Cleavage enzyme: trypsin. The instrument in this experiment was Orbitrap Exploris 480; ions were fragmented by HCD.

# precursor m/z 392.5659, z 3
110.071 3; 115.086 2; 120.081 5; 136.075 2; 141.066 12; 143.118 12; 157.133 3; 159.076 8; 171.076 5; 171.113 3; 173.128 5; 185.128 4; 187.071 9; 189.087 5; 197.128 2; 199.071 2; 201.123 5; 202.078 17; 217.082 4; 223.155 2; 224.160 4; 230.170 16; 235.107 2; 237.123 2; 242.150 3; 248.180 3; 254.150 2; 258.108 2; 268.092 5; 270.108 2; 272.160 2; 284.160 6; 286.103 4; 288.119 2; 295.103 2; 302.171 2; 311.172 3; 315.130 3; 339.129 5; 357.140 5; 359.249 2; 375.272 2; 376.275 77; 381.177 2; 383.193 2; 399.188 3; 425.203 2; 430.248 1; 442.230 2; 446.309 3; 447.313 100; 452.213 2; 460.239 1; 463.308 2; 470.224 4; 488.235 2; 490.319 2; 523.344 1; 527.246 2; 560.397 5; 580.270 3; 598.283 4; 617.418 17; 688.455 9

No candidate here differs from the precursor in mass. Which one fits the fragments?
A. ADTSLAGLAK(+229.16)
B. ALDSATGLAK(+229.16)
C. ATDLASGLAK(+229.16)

ADTSLAGLAK(+229.16), listed as A. Count the b and y ions that match: 9 for A, 6 for B and 6 for C.

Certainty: firm, 99%
Peaks accounted for: 143.12 [int(GL-CO)], 157.13 [int(LA-CO)], 159.08 [a2], 171.08 [int(TS-H2O)], 171.11 [int(GL)], 173.13 [int(SL-CO)], 185.13 [int(LA)], 187.07 [b2], 189.09 [int(TS)], 199.07 [int(DT-H2O)], 201.12 [int(SL)], 217.08 [int(DT)], 224.16 [y2++], 230.17 [cleaved tag], 242.15 [int(LAG)], 254.15 [int(SLA-H2O)], 270.11 [b3-H2O], 272.16 [int(SLA)], 284.16 [int(TSL-H2O)], 288.12 [b3], 302.17 [int(TSL)], 357.14 [b4-H2O], 359.25 [y1-NH3], 376.28 [y1], 447.31 [y2], 460.24 [a5], 470.22 [b5-H2O], 488.24 [b5], 560.40 [y3], 598.28 [b7-H2O], 617.42 [y4], 688.46 [y5]